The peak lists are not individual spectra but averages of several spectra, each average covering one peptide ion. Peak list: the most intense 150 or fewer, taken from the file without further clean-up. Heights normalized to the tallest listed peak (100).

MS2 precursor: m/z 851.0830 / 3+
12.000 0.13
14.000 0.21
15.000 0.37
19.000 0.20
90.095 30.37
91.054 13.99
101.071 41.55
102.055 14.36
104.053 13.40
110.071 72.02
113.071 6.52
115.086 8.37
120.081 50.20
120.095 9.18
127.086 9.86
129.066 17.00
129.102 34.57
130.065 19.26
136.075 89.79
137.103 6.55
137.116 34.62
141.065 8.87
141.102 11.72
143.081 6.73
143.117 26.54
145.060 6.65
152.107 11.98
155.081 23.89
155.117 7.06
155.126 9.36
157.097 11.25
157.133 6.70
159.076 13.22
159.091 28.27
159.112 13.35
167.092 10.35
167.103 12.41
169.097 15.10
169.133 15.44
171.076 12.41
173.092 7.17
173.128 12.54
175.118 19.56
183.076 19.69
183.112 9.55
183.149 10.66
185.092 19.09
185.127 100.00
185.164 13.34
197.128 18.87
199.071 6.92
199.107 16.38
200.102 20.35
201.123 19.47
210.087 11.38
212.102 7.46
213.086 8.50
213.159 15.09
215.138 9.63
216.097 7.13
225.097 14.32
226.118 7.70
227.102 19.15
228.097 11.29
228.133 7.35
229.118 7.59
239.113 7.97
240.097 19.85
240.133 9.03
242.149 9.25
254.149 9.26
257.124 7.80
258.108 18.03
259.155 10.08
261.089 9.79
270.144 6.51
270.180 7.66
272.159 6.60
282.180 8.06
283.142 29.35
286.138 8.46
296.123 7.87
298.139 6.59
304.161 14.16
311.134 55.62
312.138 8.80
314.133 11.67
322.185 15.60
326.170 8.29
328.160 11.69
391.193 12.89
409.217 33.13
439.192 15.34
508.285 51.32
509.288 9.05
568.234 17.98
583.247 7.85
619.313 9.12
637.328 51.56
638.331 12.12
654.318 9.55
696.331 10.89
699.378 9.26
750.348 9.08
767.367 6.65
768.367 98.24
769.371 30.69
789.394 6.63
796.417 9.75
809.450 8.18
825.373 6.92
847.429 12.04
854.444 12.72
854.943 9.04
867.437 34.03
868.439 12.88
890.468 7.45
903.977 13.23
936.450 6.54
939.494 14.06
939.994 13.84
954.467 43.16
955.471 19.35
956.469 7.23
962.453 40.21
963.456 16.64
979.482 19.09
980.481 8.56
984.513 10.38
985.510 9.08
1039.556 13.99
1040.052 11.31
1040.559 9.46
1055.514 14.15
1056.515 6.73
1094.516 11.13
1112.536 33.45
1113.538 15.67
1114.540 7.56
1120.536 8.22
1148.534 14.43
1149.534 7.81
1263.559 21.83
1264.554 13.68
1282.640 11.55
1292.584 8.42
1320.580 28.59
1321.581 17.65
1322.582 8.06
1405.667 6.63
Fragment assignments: 185.13 is y1 +R[Label:13C(6)15N(4)], 322.19 is y2 +H, 409.22 is y3 +S, 508.29 is y4 +V, 637.33 is y5 +E, 768.37 is y6 +M, 867.44 is y7 +V, 954.47 is y8 +S, 1055.51 is y9 +T, 1112.54 is y10 +G, 1282.64 is y12 +GL, 200.10 is b2 +QA, 328.16 is b3 +Q, 854.44 is b7, 619.31 is y5-H2O, 936.45 is y8-H2O, 1094.52 is y10-H2O, 183.08 is b2-NH3, 311.13 is b3-NH3, 439.19 is b4-NH3, 568.23 is b5-NH3, 101.07 is a1, 141.07 is int. GT-H2O, 159.08 is int. GT, 201.12 is int. EV-CO, 225.10 is int. SH, 228.13 is int. GLG, 229.12 is int. EV, 240.10 is int. QE-H2O, 254.15 is int. LGT-H2O, 257.12 is int. QQ, 258.11 is int. QE, 261.09 is int. ME, 272.16 is int. LGT, 102.06 is imm. E, 104.05 is imm. M, 110.07 is imm. H, 159.09 is imm. W, 312.14 is b3-NH3 M+1, 509.29 is y4 M+1, 638.33 is y5 M+1, 769.37 is y6 M+1, 868.44 is y7 M+1, 955.47 is y8 M+1, 956.47 is y8 M+2, 1056.52 is y9 M+1, 1113.54 is y10 M+1, 1114.54 is y10 M+2
Assignment: QAQQELRDWNGLGTSVMEVSHR[Label:13C(6)15N(4)]
P(correct): 0.99
Could also be: n/a
Share of listed intensity explained: 45%
From protein: Phosphoserine aminotransferase (serC, P23721)
Location: 21-42

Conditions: Taxonomy: Escherichia coli. Fragmentation used: HCD.